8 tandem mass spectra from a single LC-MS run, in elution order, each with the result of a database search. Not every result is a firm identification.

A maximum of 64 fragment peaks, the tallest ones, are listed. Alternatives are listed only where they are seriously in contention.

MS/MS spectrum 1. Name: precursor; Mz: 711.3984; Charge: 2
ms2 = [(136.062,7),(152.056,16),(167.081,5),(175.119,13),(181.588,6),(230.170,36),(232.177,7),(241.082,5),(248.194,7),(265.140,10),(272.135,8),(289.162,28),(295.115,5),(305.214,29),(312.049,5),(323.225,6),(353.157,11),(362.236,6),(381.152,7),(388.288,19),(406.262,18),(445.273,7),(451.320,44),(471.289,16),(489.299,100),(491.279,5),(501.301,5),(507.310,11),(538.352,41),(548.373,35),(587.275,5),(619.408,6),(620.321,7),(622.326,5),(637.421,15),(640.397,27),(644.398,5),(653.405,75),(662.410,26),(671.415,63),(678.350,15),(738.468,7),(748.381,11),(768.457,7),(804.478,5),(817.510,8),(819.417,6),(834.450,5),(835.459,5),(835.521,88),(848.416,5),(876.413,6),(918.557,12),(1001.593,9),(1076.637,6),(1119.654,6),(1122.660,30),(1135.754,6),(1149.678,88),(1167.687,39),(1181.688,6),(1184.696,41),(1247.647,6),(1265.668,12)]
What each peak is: 451.320 = y1, 538.352 = y2, 637.421 = y3, 738.468 = y4, 835.521 = y5, 406.262 = b1, 587.275 = b2, 619.408 = y3-H2O, 817.510 = y5-H2O, 918.557 = y6-H3PO4, 489.299 = b2-H3PO4, 662.410 = precursor-H3PO4++, 305.214 = tag ion
Proposed sequence: [+304.2071]-TT[+79.9663]PTVSK[+304.2071]
Match probability: 99%

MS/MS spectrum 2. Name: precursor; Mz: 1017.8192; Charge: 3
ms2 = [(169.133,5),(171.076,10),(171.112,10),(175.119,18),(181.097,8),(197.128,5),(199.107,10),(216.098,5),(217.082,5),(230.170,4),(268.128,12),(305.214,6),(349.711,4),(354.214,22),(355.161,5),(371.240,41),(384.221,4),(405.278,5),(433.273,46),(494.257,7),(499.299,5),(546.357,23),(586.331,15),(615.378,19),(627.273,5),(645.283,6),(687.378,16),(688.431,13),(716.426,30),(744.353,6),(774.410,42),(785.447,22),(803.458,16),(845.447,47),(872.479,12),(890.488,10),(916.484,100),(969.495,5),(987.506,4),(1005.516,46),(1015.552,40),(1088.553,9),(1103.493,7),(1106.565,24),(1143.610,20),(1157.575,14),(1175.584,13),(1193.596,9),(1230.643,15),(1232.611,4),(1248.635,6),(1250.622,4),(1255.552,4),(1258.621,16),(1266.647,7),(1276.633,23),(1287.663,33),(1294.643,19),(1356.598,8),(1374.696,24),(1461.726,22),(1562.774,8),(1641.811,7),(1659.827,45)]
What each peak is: 175.119 = y1, 371.240 = y3, 499.299 = y4, 586.331 = y5, 687.378 = y6, 774.410 = y7, 845.447 = y8, 916.484 = y9, 1015.552 = y10, 1143.610 = y11, 1230.643 = y12, 1287.663 = y13, 1374.696 = y14, 1461.726 = y15, 1562.774 = y16, 1659.827 = y17, 433.273 = b1, 546.357 = b2, 1103.493 = b7, 354.214 = y3-NH3, 1641.811 = y17-H2O, 615.378 = b3-H3PO4, 716.426 = b4-H3PO4, 803.458 = b5-H3PO4, 890.488 = b6-H3PO4, 1005.516 = b7-H3PO4, 1106.565 = b8-H3PO4, 1193.596 = b9-H3PO4, 1294.643 = b10-H3PO4, 405.278 = a1, 169.133 = internal-PV-CO, 171.112 = internal-VA, 181.097 = internal-TP-H2O, 197.128 = internal-PV, 199.107 = internal-TP, 216.098 = internal-SQ, 217.082 = internal-DT, 305.214 = tag ion
Proposed sequence: [+304.2071]-QLS[+79.9663]TSSDTSTPTSSGSQVAASTSQPVR
Match probability: 80%
Other contenders: [+304.2071]-QLST[+79.9663]SSDTSTPTSSGSQVAASTSQPVR [10%]; [+304.2071]-QLSTS[+79.9663]SDTSTPTSSGSQVAASTSQPVR [10%]
Same sequence; the site is what is uncertain.

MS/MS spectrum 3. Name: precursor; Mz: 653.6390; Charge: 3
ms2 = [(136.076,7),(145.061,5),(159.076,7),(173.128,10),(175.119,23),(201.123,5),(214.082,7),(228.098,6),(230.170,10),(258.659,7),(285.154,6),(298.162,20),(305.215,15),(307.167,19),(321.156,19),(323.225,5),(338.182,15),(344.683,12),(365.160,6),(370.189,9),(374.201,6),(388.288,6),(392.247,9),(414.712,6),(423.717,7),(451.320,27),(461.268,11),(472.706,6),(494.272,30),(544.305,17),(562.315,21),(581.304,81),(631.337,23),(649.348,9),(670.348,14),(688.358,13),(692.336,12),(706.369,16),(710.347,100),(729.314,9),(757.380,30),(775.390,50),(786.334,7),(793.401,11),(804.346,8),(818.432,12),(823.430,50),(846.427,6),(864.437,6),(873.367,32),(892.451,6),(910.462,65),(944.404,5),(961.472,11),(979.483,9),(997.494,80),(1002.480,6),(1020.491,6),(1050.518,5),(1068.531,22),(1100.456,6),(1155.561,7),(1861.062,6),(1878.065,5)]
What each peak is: 175.119 = y1, 338.182 = y2, 494.272 = y4, 581.304 = y5, 710.347 = y6, 823.430 = y7, 910.462 = y8, 997.494 = y9, 1068.531 = y10, 1155.561 = y11, 392.247 = b1, 804.346 = b5, 321.156 = y2-NH3, 692.336 = y6-H2O, 892.451 = y8-H2O, 979.483 = y9-H2O, 1050.518 = y10-H2O, 461.268 = b2-H3PO4, 562.315 = b3-H3PO4, 649.348 = b4-H3PO4, 729.314 = b4-H2O, 706.369 = b5-H3PO4, 786.334 = b5-H2O, 793.401 = b6-H3PO4, 873.367 = b6-H2O, 864.437 = b7-H3PO4, 944.404 = b7-H2O, 145.061 = internal-SG, 159.076 = internal-SA, 173.128 = internal-SL-CO, 201.123 = internal-SL, 136.076 = immonium Y, 305.215 = tag ion
Proposed sequence: [+304.2071]-SS[+79.9663]TSGSASSLESGVYR
Match probability: 85%
Other contenders: [+304.2071]-SST[+79.9663]SGSASSLESGVYR [10%]
Same sequence; the site is what is uncertain.

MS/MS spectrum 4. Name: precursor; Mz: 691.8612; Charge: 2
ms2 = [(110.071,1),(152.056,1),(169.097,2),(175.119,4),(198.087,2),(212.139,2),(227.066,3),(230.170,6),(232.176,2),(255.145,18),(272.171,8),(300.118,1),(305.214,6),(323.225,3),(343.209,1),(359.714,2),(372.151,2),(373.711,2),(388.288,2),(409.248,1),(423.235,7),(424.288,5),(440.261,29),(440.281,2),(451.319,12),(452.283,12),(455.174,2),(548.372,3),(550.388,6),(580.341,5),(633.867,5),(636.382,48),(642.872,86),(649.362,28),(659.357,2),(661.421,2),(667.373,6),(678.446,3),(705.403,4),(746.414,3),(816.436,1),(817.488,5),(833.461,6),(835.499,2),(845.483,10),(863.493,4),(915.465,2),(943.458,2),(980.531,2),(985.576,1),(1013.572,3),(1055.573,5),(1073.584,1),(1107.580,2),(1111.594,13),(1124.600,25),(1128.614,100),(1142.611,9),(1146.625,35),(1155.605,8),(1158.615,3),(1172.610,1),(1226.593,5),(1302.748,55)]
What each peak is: 175.119 = y1, 272.171 = y2, 343.209 = y3, 440.261 = y4, 636.382 = y6, 452.283 = b1, 580.341 = b2, 943.458 = b5, 255.145 = y2-NH3, 423.235 = y4-NH3, 705.403 = y7-H3PO4, 833.461 = y8-H3PO4, 649.362 = b3-H3PO4, 746.414 = b4-H3PO4, 845.483 = b5-H3PO4, 1013.572 = b7-H3PO4, 424.288 = a1, 915.465 = a5, 642.872 = precursor-H3PO4++, 169.097 = internal-PA, 305.214 = tag ion
Proposed sequence: [+304.2071]-FQS[+79.9663]PVPAPR
Match probability: 99%

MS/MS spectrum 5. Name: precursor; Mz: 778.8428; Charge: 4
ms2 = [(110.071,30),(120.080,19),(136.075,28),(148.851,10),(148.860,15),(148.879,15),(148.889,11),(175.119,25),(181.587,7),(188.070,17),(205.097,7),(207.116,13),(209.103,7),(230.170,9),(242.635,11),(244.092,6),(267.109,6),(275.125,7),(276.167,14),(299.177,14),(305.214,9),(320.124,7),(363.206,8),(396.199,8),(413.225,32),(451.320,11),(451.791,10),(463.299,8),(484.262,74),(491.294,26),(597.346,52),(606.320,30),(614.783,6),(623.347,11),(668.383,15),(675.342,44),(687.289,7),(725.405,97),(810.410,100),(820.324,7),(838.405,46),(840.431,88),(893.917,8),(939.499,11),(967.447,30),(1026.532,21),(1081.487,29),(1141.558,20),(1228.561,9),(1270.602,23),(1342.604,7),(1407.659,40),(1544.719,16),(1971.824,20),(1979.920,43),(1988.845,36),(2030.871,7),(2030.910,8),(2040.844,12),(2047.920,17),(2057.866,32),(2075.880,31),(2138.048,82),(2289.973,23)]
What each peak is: 175.119 = y1, 276.167 = y2, 413.225 = y3, 207.116 = y3++, 484.262 = y4, 242.635 = y4++, 597.346 = y5, 299.177 = y5++, 668.383 = y6, 725.405 = y7, 363.206 = y7++, 840.431 = y8, 939.499 = y9, 1026.532 = y10, 1141.558 = y11, 1270.602 = y12, 1407.659 = y13, 1544.719 = y14, 893.917 = y16++, 967.447 = y17++, 2047.920 = y18, 491.294 = b1, 606.320 = b2, 396.199 = y3-NH3, 2030.910 = y18-NH3, 675.342 = b3-H3PO4, 838.405 = b4-H3PO4, 1081.487 = b6-H3PO4, 1228.561 = b7-H3PO4, 1342.604 = b8-H3PO4, 1988.845 = b13-H3PO4, 2075.880 = b14-H3PO4, 2289.973 = b16-H3PO4, 463.299 = a1, 209.103 = internal-AH, 244.092 = internal-EN, 267.109 = internal-HE, 275.125 = internal-HH, 110.071 = immonium H, 120.080 = immonium F, 136.075 = immonium Y, 305.214 = tag ion
Proposed sequence: [+304.2071]-WDS[+79.9663]YENFNQHHEDSVDGALAHTR
Match probability: 99%

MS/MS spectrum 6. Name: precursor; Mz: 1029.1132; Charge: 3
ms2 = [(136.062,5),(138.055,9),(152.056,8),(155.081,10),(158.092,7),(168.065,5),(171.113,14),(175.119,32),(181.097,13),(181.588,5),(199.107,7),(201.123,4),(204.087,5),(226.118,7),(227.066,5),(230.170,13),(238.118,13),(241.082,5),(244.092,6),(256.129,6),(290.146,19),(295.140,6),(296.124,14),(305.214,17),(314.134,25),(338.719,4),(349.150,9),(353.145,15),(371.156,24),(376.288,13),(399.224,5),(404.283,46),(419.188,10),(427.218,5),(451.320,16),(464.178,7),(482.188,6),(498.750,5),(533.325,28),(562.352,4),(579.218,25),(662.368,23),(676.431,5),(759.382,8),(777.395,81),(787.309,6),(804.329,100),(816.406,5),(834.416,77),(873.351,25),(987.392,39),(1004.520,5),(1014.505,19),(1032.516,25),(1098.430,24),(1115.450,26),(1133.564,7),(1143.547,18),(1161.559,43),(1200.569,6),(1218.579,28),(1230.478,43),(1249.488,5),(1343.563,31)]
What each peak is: 175.119 = y1, 290.146 = y2, 419.188 = y3, 579.218 = y4, 804.329 = y6, 404.283 = b1, 533.325 = b2, 662.368 = b3, 777.395 = b4, 834.416 = b5, 1032.516 = b7, 1161.559 = b8, 1218.579 = b9, 158.092 = y1-NH3, 787.309 = y6-NH3, 873.351 = y7-H3PO4, 987.392 = y8-H3PO4, 1115.450 = y9-H3PO4, 1230.478 = y10-H3PO4, 1343.563 = y11-H3PO4, 759.382 = b4-H2O, 816.406 = b5-H2O, 1014.505 = b7-H2O, 1143.547 = b8-H2O, 1200.569 = b9-H2O, 376.288 = a1, 1004.520 = a7, 1133.564 = a8, 155.081 = internal-GP, 171.113 = internal-PT-CO, 181.097 = internal-PT-H2O, 199.107 = internal-PT, 226.118 = internal-PQ, 238.118 = internal-GPT-H2O, 244.092 = internal-DQ, 256.129 = internal-GPT, 296.124 = internal-PTD-H2O, 314.134 = internal-PTD, 371.156 = internal-DGPT, 427.218 = internal-PTDI, 305.214 = tag ion
Proposed sequence: [+304.2071]-VEEDGPTEGPTDILDQNS[+79.9663]PQC[+57.0215]EDR
Match probability: 99%

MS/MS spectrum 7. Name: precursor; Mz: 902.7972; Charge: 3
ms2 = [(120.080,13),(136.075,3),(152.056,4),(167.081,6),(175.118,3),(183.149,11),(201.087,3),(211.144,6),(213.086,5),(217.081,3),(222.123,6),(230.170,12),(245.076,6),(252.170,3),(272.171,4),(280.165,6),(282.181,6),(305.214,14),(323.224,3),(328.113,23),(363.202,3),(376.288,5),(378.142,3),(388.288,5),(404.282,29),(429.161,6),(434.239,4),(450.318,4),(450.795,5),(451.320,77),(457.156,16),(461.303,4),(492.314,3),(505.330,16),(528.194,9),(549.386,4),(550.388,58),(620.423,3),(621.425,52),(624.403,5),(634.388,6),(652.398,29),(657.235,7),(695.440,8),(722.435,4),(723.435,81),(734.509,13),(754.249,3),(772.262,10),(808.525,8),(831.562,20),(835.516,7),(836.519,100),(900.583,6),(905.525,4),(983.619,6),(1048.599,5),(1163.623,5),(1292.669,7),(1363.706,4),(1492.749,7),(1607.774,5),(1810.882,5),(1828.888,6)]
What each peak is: 451.320 = y1, 550.388 = y2, 621.425 = y3, 734.509 = y4, 831.562 = y5, 404.282 = b1, 505.330 = b2, 652.398 = b3, 723.435 = b4, 836.519 = b5, 1048.599 = b7, 1163.623 = b8, 1292.669 = b9, 1363.706 = b10, 1492.749 = b11, 1607.774 = b12, 900.583 = y6-H3PO4, 450.795 = y6-H3PO4++, 634.388 = b3-H2O, 376.288 = a1, 624.403 = a3, 695.440 = a4, 808.525 = a5, 183.149 = internal-LP-CO, 201.087 = internal-EA, 211.144 = internal-LP, 213.086 = internal-PD, 217.081 = internal-DT, 245.076 = internal-DE, 282.181 = internal-ALP, 328.113 = internal-PDD, 378.142 = internal-S[+79.9663]PL, 457.156 = internal-PDDE, 528.194 = internal-PDDEA, 657.235 = internal-PDDEAE, 120.080 = immonium F, 305.214 = tag ion
Proposed sequence: [+304.2071]-VTFALPDDEAEDTS[+79.9663]PLAVK[+304.2071]
Match probability: 98%

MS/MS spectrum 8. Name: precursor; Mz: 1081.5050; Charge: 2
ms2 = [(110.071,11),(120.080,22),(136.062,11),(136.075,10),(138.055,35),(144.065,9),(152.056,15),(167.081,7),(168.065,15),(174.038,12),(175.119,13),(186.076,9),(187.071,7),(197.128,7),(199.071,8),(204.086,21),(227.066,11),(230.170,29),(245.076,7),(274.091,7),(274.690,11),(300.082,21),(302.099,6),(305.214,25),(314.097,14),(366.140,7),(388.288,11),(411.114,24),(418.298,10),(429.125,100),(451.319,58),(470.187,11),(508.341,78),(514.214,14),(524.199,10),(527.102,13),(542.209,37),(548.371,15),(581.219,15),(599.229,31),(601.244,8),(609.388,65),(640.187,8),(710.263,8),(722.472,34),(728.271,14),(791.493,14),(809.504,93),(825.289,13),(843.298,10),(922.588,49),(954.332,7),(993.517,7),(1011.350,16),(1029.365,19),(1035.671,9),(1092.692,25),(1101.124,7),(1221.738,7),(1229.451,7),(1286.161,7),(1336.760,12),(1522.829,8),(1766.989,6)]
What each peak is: 451.319 = y1, 508.341 = y2, 609.388 = y3, 722.472 = y4, 809.504 = y5, 922.588 = y6, 1035.671 = y7, 1092.692 = y8, 1221.738 = y9, 1336.760 = y10, 1522.829 = y12, 245.076 = b2, 527.102 = b4, 640.187 = b5, 791.493 = y5-H2O, 227.066 = b2-H2O, 314.097 = b3-H3PO4, 429.125 = b4-H3PO4, 542.209 = b5-H3PO4, 599.229 = b6-H3PO4, 728.271 = b7-H3PO4, 843.298 = b8-H3PO4, 1029.365 = b10-H3PO4, 187.071 = internal-GE, 302.099 = internal-GED, 305.214 = tag ion
Proposed sequence: [+42.0106]-SDS[+79.9663]DLGEDEGLLSLTGK[+304.2071]
Match probability: 90%
Other contenders: [+42.0106]-S[+79.9663]DSDLGEDEGLLSLTGK[+304.2071] [10%]
Same sequence; the site is what is uncertain.

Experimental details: The sample originates from Mus musculus. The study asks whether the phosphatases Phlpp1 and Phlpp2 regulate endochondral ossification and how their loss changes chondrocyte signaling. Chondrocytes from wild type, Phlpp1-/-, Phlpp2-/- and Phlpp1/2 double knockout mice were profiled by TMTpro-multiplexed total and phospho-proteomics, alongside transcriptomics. The sample: material: chondrocytes; extract: phosphopeptide enriched (Fe-NTA); fraction: 10. Proteins were proteolysed with trypsin. Run on Orbitrap Fusion Lumos.